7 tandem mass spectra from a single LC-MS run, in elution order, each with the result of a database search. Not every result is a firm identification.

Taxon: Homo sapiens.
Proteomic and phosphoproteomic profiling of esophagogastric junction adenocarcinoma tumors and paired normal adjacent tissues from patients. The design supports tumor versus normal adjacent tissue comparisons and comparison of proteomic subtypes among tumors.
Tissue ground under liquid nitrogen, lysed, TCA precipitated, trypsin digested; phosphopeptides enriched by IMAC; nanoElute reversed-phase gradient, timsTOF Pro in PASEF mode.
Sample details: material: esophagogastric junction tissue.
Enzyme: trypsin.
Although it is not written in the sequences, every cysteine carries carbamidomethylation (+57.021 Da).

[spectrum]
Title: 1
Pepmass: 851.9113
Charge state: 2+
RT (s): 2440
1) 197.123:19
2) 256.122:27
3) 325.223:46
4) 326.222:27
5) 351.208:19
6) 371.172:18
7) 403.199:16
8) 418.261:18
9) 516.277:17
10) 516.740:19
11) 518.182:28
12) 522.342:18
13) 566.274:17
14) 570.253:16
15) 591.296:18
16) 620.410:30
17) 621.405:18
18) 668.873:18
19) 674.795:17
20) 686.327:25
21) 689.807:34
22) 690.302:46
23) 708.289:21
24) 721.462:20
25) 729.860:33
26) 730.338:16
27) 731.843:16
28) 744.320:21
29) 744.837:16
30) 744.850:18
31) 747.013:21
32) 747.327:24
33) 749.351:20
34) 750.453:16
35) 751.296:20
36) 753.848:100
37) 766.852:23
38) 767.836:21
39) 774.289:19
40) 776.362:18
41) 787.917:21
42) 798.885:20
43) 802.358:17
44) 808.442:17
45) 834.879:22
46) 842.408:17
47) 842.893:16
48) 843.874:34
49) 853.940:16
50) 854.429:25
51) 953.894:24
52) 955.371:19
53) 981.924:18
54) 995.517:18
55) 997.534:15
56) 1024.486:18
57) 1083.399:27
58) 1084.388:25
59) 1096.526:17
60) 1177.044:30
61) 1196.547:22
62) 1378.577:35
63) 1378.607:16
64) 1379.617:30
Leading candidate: none found

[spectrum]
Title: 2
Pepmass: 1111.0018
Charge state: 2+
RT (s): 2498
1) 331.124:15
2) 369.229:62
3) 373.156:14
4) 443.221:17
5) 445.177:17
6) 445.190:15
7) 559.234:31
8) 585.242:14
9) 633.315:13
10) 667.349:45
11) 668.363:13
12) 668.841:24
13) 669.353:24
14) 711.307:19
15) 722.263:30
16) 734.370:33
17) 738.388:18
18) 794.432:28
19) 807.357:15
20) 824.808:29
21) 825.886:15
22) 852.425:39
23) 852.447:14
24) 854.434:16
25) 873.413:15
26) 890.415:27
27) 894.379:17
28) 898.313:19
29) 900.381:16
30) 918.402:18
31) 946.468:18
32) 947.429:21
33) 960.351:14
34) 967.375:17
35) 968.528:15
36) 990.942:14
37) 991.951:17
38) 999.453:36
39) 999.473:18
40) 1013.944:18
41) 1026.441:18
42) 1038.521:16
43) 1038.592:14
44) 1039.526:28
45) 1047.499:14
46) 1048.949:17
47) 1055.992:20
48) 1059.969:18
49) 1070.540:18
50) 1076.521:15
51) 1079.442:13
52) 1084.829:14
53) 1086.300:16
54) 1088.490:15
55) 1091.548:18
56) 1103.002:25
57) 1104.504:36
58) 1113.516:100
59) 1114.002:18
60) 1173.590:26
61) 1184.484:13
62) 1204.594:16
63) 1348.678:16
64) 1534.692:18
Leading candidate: GCQVNQDYFASVNAPSNPPR
ID confidence: 75%
Lower-ranked matches: anything else, probability 25%
Matched peaks:
y3: 369.23
y6: 667.35
y7: 738.39
y8: 852.43
y10: 1038.52
b4: 445.19
b5: 559.23
y11-18: 1091.55

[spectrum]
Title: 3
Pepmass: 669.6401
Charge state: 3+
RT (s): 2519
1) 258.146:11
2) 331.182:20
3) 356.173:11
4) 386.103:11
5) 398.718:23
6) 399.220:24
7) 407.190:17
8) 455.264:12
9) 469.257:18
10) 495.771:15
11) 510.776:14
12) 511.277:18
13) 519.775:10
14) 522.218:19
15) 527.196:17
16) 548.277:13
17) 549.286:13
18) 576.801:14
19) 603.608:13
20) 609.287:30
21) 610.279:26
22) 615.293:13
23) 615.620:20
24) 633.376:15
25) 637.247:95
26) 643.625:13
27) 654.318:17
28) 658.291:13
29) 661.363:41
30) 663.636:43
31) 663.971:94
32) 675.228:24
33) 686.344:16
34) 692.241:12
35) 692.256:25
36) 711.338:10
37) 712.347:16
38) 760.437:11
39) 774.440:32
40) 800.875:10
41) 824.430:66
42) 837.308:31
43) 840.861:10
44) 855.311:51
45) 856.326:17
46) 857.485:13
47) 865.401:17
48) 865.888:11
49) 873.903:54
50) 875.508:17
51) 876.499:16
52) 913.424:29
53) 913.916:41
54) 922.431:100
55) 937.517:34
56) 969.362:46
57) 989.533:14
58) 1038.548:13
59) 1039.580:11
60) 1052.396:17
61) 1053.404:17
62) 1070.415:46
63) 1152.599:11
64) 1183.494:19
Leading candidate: no peptide assigned

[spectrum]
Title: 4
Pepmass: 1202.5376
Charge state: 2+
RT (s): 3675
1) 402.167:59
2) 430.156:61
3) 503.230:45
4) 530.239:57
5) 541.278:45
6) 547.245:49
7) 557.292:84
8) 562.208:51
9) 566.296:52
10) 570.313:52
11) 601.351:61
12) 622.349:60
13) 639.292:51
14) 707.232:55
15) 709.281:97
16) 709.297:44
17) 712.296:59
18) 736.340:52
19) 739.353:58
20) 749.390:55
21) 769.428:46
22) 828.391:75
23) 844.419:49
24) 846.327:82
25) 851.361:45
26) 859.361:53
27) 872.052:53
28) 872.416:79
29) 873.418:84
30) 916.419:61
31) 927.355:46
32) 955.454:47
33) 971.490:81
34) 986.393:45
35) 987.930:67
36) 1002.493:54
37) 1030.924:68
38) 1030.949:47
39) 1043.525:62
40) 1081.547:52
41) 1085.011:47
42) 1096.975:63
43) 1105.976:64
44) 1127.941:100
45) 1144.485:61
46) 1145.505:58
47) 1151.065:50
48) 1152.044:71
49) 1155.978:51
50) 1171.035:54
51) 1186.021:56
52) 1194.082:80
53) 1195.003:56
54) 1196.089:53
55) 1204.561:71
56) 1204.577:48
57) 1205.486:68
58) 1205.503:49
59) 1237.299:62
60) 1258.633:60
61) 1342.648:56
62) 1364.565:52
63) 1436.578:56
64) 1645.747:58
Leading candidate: LTESPCALVASQYGW[Dioxidation]SGNM[Oxidation]ER
ID confidence: 40%
Lower-ranked matches: anything else, probability 60%
Matched peaks:
y6: 709.30
y7: 927.36
y14: 1645.75
y18^2: 1030.95
b8: 872.42
b9: 971.49
b8 M+1: 873.42

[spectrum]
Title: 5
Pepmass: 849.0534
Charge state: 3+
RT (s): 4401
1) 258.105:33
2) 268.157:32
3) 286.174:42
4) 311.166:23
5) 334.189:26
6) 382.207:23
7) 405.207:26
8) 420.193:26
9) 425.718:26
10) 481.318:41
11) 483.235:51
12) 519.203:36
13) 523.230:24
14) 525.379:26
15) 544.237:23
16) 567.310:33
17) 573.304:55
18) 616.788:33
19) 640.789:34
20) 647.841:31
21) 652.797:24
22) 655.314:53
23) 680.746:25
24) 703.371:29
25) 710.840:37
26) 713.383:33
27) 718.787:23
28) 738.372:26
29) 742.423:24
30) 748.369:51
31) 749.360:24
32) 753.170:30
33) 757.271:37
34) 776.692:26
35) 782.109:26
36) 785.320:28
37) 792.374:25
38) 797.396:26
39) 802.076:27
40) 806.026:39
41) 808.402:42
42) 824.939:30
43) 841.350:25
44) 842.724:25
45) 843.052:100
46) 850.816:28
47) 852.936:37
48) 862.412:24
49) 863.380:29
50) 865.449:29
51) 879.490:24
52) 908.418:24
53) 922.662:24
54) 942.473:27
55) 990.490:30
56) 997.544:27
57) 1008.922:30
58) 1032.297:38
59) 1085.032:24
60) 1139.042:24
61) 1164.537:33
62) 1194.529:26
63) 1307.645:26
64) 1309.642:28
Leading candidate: ESGFQDKEELTWEDFHFMLR picked at isotope +1
ID confidence: 55%
Lower-ranked matches: anything else, probability 45%
Matched peaks:
y5: 703.37
y6^2: 425.72
y7^2: 483.24
y9^2: 640.79
y18^2: 1164.54
y18^3: 776.69
parent-18^3: 842.72
parent-17^3: 843.05

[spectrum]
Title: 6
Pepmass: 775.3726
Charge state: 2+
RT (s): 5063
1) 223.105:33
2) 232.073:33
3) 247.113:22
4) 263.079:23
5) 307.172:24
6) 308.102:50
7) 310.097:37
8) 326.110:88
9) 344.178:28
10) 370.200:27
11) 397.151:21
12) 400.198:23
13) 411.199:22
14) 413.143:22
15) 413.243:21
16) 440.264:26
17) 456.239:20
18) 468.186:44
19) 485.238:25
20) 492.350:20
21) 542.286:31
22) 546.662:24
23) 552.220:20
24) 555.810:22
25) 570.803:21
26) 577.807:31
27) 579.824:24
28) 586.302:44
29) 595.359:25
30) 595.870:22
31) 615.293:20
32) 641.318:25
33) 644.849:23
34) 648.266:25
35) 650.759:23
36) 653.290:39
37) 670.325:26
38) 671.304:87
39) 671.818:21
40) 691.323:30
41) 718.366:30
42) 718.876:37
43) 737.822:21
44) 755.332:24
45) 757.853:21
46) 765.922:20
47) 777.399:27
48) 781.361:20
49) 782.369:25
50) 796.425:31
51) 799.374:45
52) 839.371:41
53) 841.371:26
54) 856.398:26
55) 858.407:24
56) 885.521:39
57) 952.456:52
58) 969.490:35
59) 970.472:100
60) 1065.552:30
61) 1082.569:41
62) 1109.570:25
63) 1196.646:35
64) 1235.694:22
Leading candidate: ELWNQGAGLLAACF
ID confidence: 90%
Formula: C70H104N18O20S
Matched peaks:
y3: 397.15
y4: 468.19
b5: 671.30
b7: 799.37
b8: 856.40
b9: 969.49
b10: 1082.57
b3-18: 411.20
b7-18: 781.36
b8-17: 839.37
b9-17: 952.46
b10-17: 1065.55

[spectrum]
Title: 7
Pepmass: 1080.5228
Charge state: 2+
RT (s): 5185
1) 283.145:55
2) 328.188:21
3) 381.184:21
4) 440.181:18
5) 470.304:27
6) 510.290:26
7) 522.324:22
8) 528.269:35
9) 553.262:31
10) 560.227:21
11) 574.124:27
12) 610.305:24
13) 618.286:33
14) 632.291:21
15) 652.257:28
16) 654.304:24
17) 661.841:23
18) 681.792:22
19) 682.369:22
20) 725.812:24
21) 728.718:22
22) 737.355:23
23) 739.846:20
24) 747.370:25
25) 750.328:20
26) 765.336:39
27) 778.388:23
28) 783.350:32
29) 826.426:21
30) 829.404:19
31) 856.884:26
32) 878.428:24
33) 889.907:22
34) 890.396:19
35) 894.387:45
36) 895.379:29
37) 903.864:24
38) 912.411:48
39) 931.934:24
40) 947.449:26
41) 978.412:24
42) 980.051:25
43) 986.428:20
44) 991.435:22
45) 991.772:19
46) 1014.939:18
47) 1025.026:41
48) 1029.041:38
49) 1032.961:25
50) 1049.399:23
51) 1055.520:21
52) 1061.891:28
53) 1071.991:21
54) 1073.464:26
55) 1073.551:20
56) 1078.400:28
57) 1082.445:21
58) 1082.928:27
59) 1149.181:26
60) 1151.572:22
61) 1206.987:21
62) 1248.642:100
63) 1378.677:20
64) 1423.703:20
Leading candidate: YFEITEEPPYIHFLNTF
ID confidence: 99%
Formula: C106H142N20O29
Matched peaks:
y3: 381.18
y6: 778.39
y9: 1151.57
y10: 1248.64
b3: 440.18
b4: 553.26
b5: 654.30
b6: 783.35
b7: 912.41
b15^2: 947.45
b6-18: 765.34
b7-18: 894.39
b8-18: 991.44
a2: 283.15
parent-17^2: 1071.99